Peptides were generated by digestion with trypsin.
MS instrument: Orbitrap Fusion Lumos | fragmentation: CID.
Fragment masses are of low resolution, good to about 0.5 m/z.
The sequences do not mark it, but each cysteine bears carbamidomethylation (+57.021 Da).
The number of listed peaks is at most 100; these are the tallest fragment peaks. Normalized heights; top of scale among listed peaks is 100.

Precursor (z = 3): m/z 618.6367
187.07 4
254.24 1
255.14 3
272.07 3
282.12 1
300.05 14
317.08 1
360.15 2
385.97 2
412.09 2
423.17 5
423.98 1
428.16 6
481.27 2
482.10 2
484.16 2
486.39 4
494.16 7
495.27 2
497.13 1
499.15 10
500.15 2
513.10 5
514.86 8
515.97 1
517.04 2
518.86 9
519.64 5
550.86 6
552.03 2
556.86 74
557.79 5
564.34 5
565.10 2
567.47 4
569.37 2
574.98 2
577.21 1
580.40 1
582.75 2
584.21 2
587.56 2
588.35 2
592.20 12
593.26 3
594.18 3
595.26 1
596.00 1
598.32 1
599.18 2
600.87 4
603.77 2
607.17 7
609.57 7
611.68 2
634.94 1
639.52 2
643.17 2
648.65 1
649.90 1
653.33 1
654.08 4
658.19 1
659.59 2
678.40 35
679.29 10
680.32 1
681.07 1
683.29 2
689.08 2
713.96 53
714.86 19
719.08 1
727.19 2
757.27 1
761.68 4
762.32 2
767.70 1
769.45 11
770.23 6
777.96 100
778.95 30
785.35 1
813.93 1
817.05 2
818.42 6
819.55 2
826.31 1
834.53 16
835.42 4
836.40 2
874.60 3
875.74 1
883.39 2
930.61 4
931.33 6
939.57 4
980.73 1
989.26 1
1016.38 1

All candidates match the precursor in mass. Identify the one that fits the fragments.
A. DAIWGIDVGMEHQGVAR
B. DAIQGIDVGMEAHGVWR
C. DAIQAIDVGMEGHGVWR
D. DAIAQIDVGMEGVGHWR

Answer: C
b and y ions matched in the spectrum: 6 for A, 9 for B, 16 for C and 13 for D.

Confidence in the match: confident, 99%
Peak assignments: 486.39 [y8++], 514.86 [y9++], 564.34 [y10++], 678.40 [y12++], 713.96 [y13++], 777.96 [y14++], 518.86 [y14+++], 834.53 [y15++], 556.86 [y15+++], 187.07 [b2], 300.05 [b3], 428.16 [b4], 499.15 [b5], 883.39 [b9], 600.87 [b12++], 482.10 [b5-NH3], 594.18 [b6-H2O], 272.07 [a3], 592.20 [b12-H2O++ or b12-NH3++], 500.15 [b5 iso1], 595.26 [b6-H2O iso1]